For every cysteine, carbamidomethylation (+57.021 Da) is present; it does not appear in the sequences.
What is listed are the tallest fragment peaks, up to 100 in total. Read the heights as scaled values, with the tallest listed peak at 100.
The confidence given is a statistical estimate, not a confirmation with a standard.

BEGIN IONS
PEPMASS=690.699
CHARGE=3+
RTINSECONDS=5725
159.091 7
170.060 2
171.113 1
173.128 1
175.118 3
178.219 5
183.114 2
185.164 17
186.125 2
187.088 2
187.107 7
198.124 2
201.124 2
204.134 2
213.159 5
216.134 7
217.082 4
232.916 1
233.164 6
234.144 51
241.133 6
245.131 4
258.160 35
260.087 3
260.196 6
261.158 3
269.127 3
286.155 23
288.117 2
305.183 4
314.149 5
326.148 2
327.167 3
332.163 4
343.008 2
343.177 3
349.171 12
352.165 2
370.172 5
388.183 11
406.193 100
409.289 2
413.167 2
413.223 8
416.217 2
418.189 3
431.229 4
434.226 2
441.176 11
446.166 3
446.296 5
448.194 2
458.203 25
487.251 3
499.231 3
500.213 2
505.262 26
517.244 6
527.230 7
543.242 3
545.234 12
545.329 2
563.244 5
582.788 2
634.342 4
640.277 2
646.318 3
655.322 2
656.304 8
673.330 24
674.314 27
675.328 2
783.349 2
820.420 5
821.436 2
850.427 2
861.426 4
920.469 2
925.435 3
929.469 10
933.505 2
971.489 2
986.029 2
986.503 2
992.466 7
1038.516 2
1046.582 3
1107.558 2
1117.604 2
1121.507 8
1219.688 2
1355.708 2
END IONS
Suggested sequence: VLGTASADHTALLWSIETGK
P(correct): 90%
Mods: none | Share of listed intensity explained: 13% | Protein match: WD repeat-containing protein 37 (WDR37, Q9Y2I8) | Position in protein: 171-190 | Species: Homo sapiens | Precursor neutral mass: 2069.075 Da | Specificity: one end was not made by the enzyme
Peaks accounted for: 159.091 (imm W), 185.164 (a2), 186.125 (y2-H2O), 187.107 (y2-NH3), 204.134 (y2), 213.159 (b2), 305.183 (y3), 416.217 (y4-H2O), 434.226 (y4), 634.342 (y6), 820.420 (y7), 850.427 (y16^2), 920.469 (y18-H2O^2), 929.469 (y18^2), 933.505 (y8), 986.029 (y19^2), 1046.582 (y9), 1117.604 (y10), 1355.708 (y12)

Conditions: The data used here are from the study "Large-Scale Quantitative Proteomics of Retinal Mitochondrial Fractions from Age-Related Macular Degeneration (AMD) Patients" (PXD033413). In terms of species, the sample is from Homo sapiens. Sample conditions: material: retinal pigment epithelium, organelle-enriched fraction; clinical group: early AMD (Minnesota Grading System stage 2). Peptides were generated by digestion with trypsin. Data were collected on Orbitrap Fusion Lumos.